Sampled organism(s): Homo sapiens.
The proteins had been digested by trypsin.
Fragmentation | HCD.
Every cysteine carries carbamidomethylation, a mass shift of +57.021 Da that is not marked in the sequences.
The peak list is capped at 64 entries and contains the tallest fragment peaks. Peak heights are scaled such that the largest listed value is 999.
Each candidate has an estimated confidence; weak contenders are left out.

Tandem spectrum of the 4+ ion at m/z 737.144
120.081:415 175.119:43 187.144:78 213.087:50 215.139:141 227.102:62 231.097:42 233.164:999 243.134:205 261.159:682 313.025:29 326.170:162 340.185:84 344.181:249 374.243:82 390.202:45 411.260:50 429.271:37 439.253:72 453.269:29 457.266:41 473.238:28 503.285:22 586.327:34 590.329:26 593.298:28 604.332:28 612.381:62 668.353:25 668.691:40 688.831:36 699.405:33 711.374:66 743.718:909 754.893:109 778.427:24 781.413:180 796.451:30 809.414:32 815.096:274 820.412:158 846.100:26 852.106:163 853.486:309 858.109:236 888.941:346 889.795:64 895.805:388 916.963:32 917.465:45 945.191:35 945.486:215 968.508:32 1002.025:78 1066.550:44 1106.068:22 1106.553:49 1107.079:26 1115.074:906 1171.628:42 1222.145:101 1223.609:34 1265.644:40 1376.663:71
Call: LFLETLPELLHMSRPAEDGPSPGALVR (confidence 99%)
Modifications: none
Molecular formula: C132H213N35O39S
Calculated mass: 2944.5481 Da
Matched intensity: 90%
Source protein: Acetylcholine receptor subunit delta (CHRND, Q07001)
Order not shown by the fragments: L1-F2, P15-E17, G19-S21, P22-V26
Annotated peaks: 233.164 [a2], 743.718 [y21³⁺], 1115.074 [y21²⁺], 261.159 [b2], 120.081 [imm. F], 895.805 [y25³⁺], 888.941 [y17²⁺], 853.486 [y9], 815.096 [y23³⁺], 344.181 [internal-LET], 858.109 [y24³⁺], 945.486 [y18²⁺], 243.134 [internal-LE], 781.413 [y22³⁺], 326.170 [internal-LET-H2O], 820.412 [y16²⁺], 215.139 [internal-TL], 754.893 [y15²⁺], 1222.145 [y23²⁺], 340.185 [internal-LPE], 374.243 [b3], 187.144 [internal-TL-CO], 1002.025 [y19²⁺], 711.374 [y14²⁺], 612.381 [y6], 227.102 [internal-PE], 213.087 [internal-ET-H2O], 1106.553 [y21-NH3²⁺], 390.202 [internal-FLE], 1066.550 [y20²⁺], 175.119 [y1], 231.097 [internal-ET], 457.266 [internal-LETL], 668.691 [y19³⁺ iso1], 1265.644 [y13], 586.327 [b5-H2O], 968.508 [y10], 453.269 [internal-LPEL], 604.332 [b5], 590.329 [internal-PELLH], 668.353 [y19³⁺], 503.285 [b4], 1106.068 [y21-H2O²⁺]